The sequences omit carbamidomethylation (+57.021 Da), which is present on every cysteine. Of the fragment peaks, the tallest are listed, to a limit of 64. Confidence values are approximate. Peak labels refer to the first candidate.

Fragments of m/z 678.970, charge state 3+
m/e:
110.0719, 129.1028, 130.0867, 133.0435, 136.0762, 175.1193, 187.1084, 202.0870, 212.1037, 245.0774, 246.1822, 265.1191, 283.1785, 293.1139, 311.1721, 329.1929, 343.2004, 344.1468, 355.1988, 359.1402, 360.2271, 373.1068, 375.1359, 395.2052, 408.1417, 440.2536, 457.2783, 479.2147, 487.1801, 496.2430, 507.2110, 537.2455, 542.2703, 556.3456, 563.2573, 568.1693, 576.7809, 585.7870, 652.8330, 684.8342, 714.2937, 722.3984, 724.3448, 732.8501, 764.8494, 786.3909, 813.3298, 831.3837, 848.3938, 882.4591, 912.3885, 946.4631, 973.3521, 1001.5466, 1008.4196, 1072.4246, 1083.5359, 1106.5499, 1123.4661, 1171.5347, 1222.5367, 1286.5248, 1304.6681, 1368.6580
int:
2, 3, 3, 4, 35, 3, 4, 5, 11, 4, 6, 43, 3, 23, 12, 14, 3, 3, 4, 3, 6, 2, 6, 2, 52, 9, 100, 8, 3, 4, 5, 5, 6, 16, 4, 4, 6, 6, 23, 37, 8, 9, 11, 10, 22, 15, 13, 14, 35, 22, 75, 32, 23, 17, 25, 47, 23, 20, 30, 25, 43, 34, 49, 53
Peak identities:
| m/z | ion |
|---|---|
| 246.18 | y2 +VK |
| 360.23 | y3 +N |
| 457.28 | y4 +P |
| 556.35 | y5 +V |
| 343.20 | y6 2+ +E |
| 946.46 | y8 +NM(+15.99) |
| 1083.54 | y9 +H |
| 542.27 | y9 2+ |
| 585.79 | y10 2+ +S |
| 1368.66 | y12 +PT |
| 684.83 | y12 2+ |
| 764.85 | y13 2+ +C |
| 293.11 | b2 +YE |
| 408.14 | b3 +D |
| 507.21 | b4 +V |
| 129.10 | y1-H2O |
| 130.09 | y1-NH3 |
| 440.25 | y4-NH3 |
| 576.78 | y10-H2O 2+ |
| 1304.67 | y12-CH4SO |
| 652.83 | y12-CH4SO 2+ |
| 732.85 | y13-CH4SO 2+ |
| 265.12 | a2 |
| 479.21 | a4 |
| 212.10 | internal-PN |
| 245.08 | internal-ED |
| 311.17 | internal-VPN |
| 344.15 | internal-EDV |
| 359.14 | internal-CPT |
| 375.14 | internal-DVC |
| 537.25 | internal-PTSHN |
| 110.07 | immonium H |
| 133.04 | immonium C(cam) |
| 136.08 | immonium Y |
Interpretation: YEDVCPTSHNM(+15.99)EVPNVK
Certainty: high
Modified residues: oxidation on M11
Monoisotopic mass: 2033.8823 Da
Backbone bonds with an ion: 12 of 16

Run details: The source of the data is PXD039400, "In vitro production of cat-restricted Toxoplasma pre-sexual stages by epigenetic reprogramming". The study's record names Homo sapiens and Toxoplasma gondii RH. Infected human fibroblasts were lysed in cell lysis buffer. Proteins were stacked on a NuPAGE gel and digested in-gel with trypsin. NanoLC-MS/MS used a 200 cm µPAC column, a 360-min gradient and a Q Exactive HF. The sample: strain: RH AP2XII-1 mAID / AP2XI-2 mAID; material: infected human foreskin fibroblast cells; genotype: AP2XII-1 and AP2XI-2 conditional double knockdown (auxin-inducible degron); treatment: indole-3-acetic acid (AP2 depletion); time: 48 h; medium: DMEM with 10% fetal bovine serum. The digesting enzyme was trypsin. Instrument: Q Exactive HF.